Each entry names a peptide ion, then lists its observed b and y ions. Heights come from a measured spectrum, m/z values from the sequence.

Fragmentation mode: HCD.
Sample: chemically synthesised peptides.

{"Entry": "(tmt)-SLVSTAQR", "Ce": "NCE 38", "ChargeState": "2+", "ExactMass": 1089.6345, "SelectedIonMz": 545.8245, "ions": [[175.119,999,"y1"],[303.178,70,"y2"],[317.202,400,"b1"],[374.215,110,"y3"],[430.286,470,"b2"],[475.262,50,"y4"],[529.355,480,"b3"],[562.294,230,"y5"],[616.387,420,"b4"],[661.363,250,"y6"],[717.434,529,"b5"],[774.447,240,"y7"],[788.472,340,"b6"],[916.530,250,"b7"]]}

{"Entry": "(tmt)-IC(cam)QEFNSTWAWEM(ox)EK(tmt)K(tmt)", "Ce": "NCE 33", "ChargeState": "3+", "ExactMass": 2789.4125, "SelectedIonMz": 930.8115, "ions": [[343.254,999,"b1"],[367.270,410,"y2^2"],[376.276,859,"y1"],[431.792,190,"y3^2"],[503.285,250,"b2"],[505.309,240,"y4^2"],[569.831,190,"y5^2"],[662.870,200,"y6^2"],[698.389,280,"y7^2"],[733.534,180,"y2"],[760.386,689,"b4"],[791.429,170,"y8^2"],[841.952,80,"y9^2"],[862.576,190,"y3"],[885.468,150,"y10^2"],[907.455,360,"b5"],[942.490,90,"y11^2"],[1009.612,100,"y4"],[1016.024,100,"y12^2"],[1021.497,270,"b6"],[1080.545,100,"y13^2"],[1108.529,200,"b7"],[1138.654,130,"y5"],[1209.577,310,"b8"],[1224.590,90,"y15^2"],[1395.656,80,"b9"],[1466.694,160,"b10"]]}

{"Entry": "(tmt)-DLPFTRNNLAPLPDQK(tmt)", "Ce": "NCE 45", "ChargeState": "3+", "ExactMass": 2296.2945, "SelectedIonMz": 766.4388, "ions": [[345.197,999,"b1"],[358.711,40,"y4^2"],[376.276,420,"y1"],[458.281,559,"b2"],[480.279,50,"b6^2"],[504.334,519,"y2"],[537.301,60,"b7^2"],[555.334,80,"b3"],[594.322,220,"b8^2"],[619.361,120,"y3"],[650.864,90,"b9^2"],[686.383,80,"b10^2"],[702.402,320,"b4"],[716.414,569,"y4"],[803.450,110,"b5"],[829.498,70,"y5"],[926.551,140,"y6"],[1187.637,50,"b8"],[1300.721,30,"b9"],[1371.758,30,"b10"]]}

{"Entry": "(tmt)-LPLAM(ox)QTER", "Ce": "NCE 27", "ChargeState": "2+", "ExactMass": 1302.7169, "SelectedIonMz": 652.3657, "ions": [[175.119,180,"y1"],[304.162,10,"y2"],[343.254,999,"b1"],[440.307,10,"b2"],[481.242,90,"y8^2"],[533.268,20,"y4"],[553.391,50,"b3"],[624.428,70,"b4"],[751.340,30,"y6"],[771.464,40,"b5"],[864.424,20,"y7"],[899.522,40,"b6"],[961.477,759,"y8"],[1000.570,20,"b7"],[1129.612,80,"b8"]]}

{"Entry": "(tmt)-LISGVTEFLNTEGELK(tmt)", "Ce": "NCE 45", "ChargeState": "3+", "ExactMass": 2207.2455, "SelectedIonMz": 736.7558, "ions": [[343.254,609,"b1"],[376.276,809,"y1"],[456.338,400,"b2"],[489.360,509,"y2"],[543.370,330,"b3"],[600.392,999,"b4"],[618.402,100,"y3"],[675.424,420,"y4"],[699.460,679,"b5"],[800.508,440,"b6"],[804.466,140,"y5"],[905.514,70,"y6"],[929.551,709,"b7"],[1019.557,40,"y7"],[1076.619,130,"b8"]]}

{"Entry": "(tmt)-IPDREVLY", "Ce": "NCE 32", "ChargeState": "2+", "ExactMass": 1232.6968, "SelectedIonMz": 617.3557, "ions": [[182.081,60,"y1"],[295.165,80,"y2"],[343.254,440,"b1"],[356.221,50,"b4^2"],[420.742,120,"b5^2"],[470.277,130,"b6^2"],[526.819,300,"b7^2"],[555.334,200,"b3"],[679.377,300,"y5"],[840.478,10,"b5"],[891.457,999,"y7"],[939.546,30,"b6"],[1052.630,30,"b7"]]}

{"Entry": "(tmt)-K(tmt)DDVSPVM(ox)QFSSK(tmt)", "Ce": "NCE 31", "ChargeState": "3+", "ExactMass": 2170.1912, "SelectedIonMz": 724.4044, "ions": [[275.674,10,"y3^2"],[349.208,20,"y4^2"],[351.731,230,"b2^2"],[376.276,170,"y1"],[409.245,799,"b3^2"],[413.237,10,"y5^2"],[458.779,160,"b4^2"],[463.308,320,"y2"],[486.755,130,"y6^2"],[502.295,529,"b5^2"],[550.340,939,"y3"],[550.821,160,"b6^2"],[584.815,350,"y8^2"],[587.428,20,"b1"],[600.355,769,"b7^2"],[628.331,70,"y9^2"],[673.873,450,"b8^2"],[697.408,999,"y4"],[702.455,50,"b2"],[737.902,460,"b9^2"],[811.437,220,"b10^2"],[817.482,150,"b3"],[825.467,410,"y5"],[854.953,70,"b11^2"],[898.469,30,"b12^2"],[916.550,160,"b4"],[972.502,210,"y6"],[1003.582,440,"b5"],[1071.571,50,"y7"],[1100.635,10,"b6"],[1168.623,80,"y8"],[1199.704,180,"b7"],[1255.655,40,"y9"],[1346.739,30,"b8"],[1354.724,50,"y10"],[1469.751,20,"y11"]]}

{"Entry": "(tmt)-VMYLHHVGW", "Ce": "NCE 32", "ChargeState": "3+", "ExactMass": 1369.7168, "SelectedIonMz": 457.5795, "ions": [[205.097,889,"y1"],[262.119,260,"y2"],[329.239,350,"b1"],[437.246,140,"b5^2"],[460.279,729,"b2"],[498.246,130,"y4"],[505.776,420,"b6^2"],[555.310,110,"b7^2"],[583.821,150,"b8^2"],[623.342,719,"b3"],[635.305,130,"y5"],[736.427,809,"b4"],[748.389,50,"y6"],[873.485,999,"b5"]]}

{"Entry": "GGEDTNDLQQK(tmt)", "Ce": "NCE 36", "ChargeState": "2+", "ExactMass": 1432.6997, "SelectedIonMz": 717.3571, "ions": [[115.050,70,"b2"],[244.093,100,"b3"],[359.120,90,"b4"],[376.276,789,"y1"],[460.167,60,"b5"],[504.334,839,"y2"],[632.393,999,"y3"],[745.477,490,"y4"],[860.504,300,"y5"],[974.547,230,"y6"],[1075.594,60,"y7"]]}

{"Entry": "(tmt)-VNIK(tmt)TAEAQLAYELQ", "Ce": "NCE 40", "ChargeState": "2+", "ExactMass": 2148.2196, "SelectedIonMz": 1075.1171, "ions": [[147.076,10,"y1"],[329.239,110,"b1"],[443.282,90,"b2"],[556.366,60,"b3"],[607.879,450,"b7^2"],[643.398,360,"b8^2"],[707.427,999,"b9^2"],[763.969,370,"b10^2"],[799.488,260,"b11^2"],[881.019,20,"b12^2"],[913.624,50,"b4"],[945.540,20,"b13^2"],[1014.671,20,"b5"],[1214.751,70,"b7"],[1285.788,30,"b8"],[1413.847,50,"b9"],[1526.931,10,"b10"]]}